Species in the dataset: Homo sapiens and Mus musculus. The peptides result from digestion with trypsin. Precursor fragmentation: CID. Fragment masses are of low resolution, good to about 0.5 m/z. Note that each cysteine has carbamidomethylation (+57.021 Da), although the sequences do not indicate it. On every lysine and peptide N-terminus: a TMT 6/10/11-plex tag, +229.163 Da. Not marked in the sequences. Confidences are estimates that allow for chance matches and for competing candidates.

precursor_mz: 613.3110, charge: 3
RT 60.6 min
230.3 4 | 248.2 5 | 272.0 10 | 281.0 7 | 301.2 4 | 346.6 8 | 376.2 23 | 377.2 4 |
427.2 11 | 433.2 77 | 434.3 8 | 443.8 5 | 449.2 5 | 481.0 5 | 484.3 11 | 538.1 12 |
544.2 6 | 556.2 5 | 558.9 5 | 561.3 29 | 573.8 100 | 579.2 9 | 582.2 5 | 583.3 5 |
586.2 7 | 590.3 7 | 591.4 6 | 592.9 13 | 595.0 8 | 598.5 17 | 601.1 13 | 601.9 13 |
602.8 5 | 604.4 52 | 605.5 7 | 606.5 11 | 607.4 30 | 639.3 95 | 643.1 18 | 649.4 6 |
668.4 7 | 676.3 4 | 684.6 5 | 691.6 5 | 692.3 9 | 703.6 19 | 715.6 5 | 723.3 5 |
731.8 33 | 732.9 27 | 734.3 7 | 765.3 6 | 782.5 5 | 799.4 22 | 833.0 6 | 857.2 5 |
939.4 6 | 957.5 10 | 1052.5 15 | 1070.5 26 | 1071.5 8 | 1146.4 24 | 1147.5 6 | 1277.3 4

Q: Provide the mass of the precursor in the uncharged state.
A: 1836.911 Da; that is (m/z − 1.00728) times 3.

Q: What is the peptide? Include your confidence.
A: WQSEAEDAMQGK [0.99]

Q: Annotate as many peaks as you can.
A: [(346.6, "y4++"), (376.2, "y1"), (377.2, "y1 M+1"), (433.2, "y2"), (434.3, "y2 M+1"), (538.1, "b7++"), (561.3, "y3"), (573.8, "b8++"), (604.4, "y9++"), (607.4, "precursor-H2O+++"), (639.3, "b9++"), (692.3, "y4"), (703.6, "b10++"), (731.8, "b11++"), (1146.4, "b8"), (1147.5, "b8 M+1"), (1277.3, "b9")]